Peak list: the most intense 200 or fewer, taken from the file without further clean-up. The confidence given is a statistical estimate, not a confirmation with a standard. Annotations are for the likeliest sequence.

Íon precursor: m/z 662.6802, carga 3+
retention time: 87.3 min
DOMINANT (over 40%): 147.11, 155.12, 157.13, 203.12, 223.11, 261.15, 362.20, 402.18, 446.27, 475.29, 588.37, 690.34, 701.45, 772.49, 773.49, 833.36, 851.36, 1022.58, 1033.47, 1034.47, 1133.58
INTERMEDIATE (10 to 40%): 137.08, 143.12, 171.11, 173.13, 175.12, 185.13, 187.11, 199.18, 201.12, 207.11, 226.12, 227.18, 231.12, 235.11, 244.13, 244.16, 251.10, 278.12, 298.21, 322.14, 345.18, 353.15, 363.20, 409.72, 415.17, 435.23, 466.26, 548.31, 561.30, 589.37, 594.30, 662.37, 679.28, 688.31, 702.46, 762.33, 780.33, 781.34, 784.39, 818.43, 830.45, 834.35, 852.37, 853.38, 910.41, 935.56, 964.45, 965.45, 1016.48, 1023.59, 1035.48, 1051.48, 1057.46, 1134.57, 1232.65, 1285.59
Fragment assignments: 147.11 -> y1 | 157.13 -> int AL-CO | 173.13 -> int LS-CO | 185.13 -> int AL | 199.18 -> int LL-CO | 201.12 -> int LS | 207.11 -> int YA-CO | 223.11 -> int SY-CO | 227.18 -> int LL | 235.11 -> int YA | 244.13 -> y2-NH3 | 251.10 -> int SY | 261.15 -> y2 | 278.12 -> int YN | 298.21 -> int ALL | 322.14 -> int SYA | 345.18 -> y3-NH3 | 362.20 -> y3 | 363.20 -> y3 iso1 | 402.18 -> b3 | 415.17 -> int HYN | 435.23 -> int ALSY | 475.29 -> y4 | 588.37 -> y5 | 589.37 -> y5 iso1 | 679.28 -> b5 | 701.45 -> y6 | 702.46 -> y6 iso1 | 762.33 -> b6-H2O | 772.49 -> y7 | 773.49 -> y7 iso1 | 780.33 -> b6 | 833.36 -> b7-H2O | 834.35 -> b7-NH3 | 851.36 -> b7 | 852.37 -> b7 iso1 | 935.56 -> y8 | 964.45 -> b8 | 965.45 -> b8 iso1 | 1022.58 -> y9 | 1023.59 -> y9 iso1 | 1033.47 -> b9-H2O | 1034.47 -> b9-H2O iso1 | 1051.48 -> b9 | 1285.59 -> b11
Top hit: YTHYNTALSYALLLTNK [99%]
Mods: none
Chemical formula: C92H140N22O27
Theoretical neutral mass: 1985.0258 Da
Precursor error: -3.5 ppm
Bonds covered: 13 of 16
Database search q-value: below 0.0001
Order not fixed by the main ion series: Y1-H3, Y4-N5

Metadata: The sample was obtained from Streptococcus mutans serotype C. Recorded for this sample: material: cytoplasmic membrane; medium: Terleckyj defined medium; genotype: srtA deletion. Digestion: trypsin. Instrument | Q Exactive HF.